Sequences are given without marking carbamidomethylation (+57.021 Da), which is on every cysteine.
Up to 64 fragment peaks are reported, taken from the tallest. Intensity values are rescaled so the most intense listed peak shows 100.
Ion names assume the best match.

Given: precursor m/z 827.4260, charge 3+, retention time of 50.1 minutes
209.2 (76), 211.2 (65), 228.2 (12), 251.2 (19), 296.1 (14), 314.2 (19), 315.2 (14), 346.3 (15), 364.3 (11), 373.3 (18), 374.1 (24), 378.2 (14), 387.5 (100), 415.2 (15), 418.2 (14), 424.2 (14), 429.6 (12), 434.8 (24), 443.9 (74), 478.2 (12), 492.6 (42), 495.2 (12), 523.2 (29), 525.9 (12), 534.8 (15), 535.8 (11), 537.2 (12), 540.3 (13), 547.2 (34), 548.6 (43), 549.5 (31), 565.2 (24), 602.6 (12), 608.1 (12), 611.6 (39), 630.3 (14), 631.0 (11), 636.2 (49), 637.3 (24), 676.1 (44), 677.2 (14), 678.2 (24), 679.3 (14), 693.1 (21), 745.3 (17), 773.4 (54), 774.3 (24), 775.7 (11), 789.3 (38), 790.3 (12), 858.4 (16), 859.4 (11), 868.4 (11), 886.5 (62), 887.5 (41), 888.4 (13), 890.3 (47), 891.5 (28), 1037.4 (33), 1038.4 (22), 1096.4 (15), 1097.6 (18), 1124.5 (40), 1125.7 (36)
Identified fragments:
- 418.2: y3
- 547.2: y4
- 676.1: y5
- 789.3: y6
- 890.3: y7
- 1037.4: y8
- 1124.5: y9
- 611.6: y10^2+
- 693.1: y11^2+
- 209.2: b2
- 296.1: b3
- 424.2: b4
- 523.2: b5
- 636.2: b6
- 773.4: b7
- 886.5: b8
- 443.9: b8^2+
- 548.6: b10^2+
- 630.3: b11^2+
- 868.4: b8-18
- 495.2: a5
- 745.3: a7
- 858.4: a8
- 1096.4: b10 or b19^2+
- 637.3: b6 13C
- 677.2: y5 13C
- 774.3: b7 13C
- 790.3: y6 13C
- 887.5: b8 13C
- 1038.4: y8 13C
Peptide matches:
1. AHSQVLHLPLYPSFTLEEQDR, probability 99%
PTMs: none | Formula: C112H170N30O34 | Calculated monoisotopic mass: 2479.2496 Da | Precursor error: +2.7 ppm | Cleavages seen: 16 of 20 | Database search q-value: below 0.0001 | Taxon: Bacillus subtilis | Precursor neutral mass: 2479.256 Da | Residues the ladder does not order: A1-H2, P9-L10, Q19-R21

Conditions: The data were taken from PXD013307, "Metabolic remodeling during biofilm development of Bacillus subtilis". The sample derives from Bacillus subtilis subsp. subtilis NCIB 3610 = ATCC 6051 = DSM 10. Time-resolved study of metabolic remodeling during pellicle biofilm development in Bacillus subtilis, combining metabolomics, transcriptomics and proteomics. Biofilm cells were sampled at time points from 8 to 32 hours of growth; these runs are proteomic analyses of late biofilm time points. The proteins underwent trypsin digestion. Peptides were fragmented with HCD. The fragment scans are low resolution (about ±0.5 m/z).